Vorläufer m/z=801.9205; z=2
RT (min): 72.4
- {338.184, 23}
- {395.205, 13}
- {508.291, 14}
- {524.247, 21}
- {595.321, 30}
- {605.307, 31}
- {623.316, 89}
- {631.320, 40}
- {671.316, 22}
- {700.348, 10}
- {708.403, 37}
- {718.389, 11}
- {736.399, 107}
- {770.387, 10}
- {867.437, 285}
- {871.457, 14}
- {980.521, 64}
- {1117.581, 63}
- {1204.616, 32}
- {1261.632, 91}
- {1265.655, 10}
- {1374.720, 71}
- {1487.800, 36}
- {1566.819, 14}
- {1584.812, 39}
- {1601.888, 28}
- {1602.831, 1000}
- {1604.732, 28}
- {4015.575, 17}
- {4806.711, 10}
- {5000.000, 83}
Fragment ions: y2 (338.184), internal IGSH (395.205), y4 (524.247), a6 (595.321), b6-H2O (605.307), b6 (623.316), y11^2 (631.320), y5 (671.316), a7 (708.403), b7-H2O (718.389), b7 (736.399), y6 (770.387), y7 (867.437), y8 (980.521), y9 (1117.581), y10 (1204.616), y11 (1261.632), b12 (1265.655), y12 (1374.720), y13 (1487.800), prec (1602.831)
Rank 1: DLIGSHLPVFGEYR (99%)
Formula: C74H111N19O21
Theoretical neutral mass: 1601.8202 Da
Error: +3.9 ppm
Cleavages seen: 11 of 13
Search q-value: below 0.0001
Source protein: Dihydropyrimidine dehydrogenase [NADP(+)] (B2ZF83)
Location: 877-890
Order not fixed by the main ion series: G11-E12, Y13-R14

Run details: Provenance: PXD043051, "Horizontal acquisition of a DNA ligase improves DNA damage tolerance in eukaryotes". Source species: Adineta vaga. Experimental condition: material: whole animal soluble protein extract. The sample was digested using trypsin. What were the spectra measured on? timsTOF Pro.